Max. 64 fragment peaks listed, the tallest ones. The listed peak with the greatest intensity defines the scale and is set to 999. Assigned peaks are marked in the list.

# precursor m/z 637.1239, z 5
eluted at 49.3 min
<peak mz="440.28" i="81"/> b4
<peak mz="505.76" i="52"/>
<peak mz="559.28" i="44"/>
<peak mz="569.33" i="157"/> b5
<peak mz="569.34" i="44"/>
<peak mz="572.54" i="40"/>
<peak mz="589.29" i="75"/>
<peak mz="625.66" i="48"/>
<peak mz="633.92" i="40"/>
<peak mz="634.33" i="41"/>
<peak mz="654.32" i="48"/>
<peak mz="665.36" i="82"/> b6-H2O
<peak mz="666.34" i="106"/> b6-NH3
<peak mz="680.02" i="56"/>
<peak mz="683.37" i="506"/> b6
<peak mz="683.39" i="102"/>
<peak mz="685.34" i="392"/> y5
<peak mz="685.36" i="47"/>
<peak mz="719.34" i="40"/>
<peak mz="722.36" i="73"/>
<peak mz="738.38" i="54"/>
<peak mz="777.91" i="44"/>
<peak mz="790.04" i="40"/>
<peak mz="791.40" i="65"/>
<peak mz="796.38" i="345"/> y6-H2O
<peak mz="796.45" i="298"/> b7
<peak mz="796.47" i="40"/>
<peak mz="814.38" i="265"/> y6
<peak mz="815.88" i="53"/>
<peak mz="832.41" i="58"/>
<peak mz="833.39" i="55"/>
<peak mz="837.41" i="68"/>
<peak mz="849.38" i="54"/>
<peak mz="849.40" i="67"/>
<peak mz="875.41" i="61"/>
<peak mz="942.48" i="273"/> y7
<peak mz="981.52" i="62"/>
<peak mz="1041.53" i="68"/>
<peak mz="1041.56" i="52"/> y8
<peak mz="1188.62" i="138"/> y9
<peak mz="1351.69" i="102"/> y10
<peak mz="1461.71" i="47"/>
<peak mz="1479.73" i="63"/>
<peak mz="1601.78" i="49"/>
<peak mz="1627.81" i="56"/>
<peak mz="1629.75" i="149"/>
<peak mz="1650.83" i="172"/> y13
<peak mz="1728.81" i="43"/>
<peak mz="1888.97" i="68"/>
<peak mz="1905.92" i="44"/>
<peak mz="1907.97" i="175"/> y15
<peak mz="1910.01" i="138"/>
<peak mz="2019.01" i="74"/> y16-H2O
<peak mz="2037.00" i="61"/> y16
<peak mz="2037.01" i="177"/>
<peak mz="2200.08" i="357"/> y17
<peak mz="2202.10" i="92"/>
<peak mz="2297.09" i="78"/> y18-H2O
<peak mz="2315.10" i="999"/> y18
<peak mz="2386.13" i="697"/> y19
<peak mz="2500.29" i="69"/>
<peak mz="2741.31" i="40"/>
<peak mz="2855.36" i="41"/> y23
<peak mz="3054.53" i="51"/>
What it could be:
1) KPTIENIADYEEKGLEYFVKEPEHFR 99%
Calculated monoisotopic mass: 3180.5768 Da | Precursor error: +2.0 ppm | Explained intensity: 68% | Cleavages seen: 16 of 25 | Observed mass: 3180.583 Da | Order taken from the database: K1-T3, E12-K13, G14-E16, P22-R26

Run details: Sampled organism(s): Chryseobacterium nematophagum. Experimental condition: material: culture supernatant (secreted proteins); time: overnight culture; extract: TCA precipitation. Proteolytic enzyme: trypsin. MS instrument: timsTOF HT.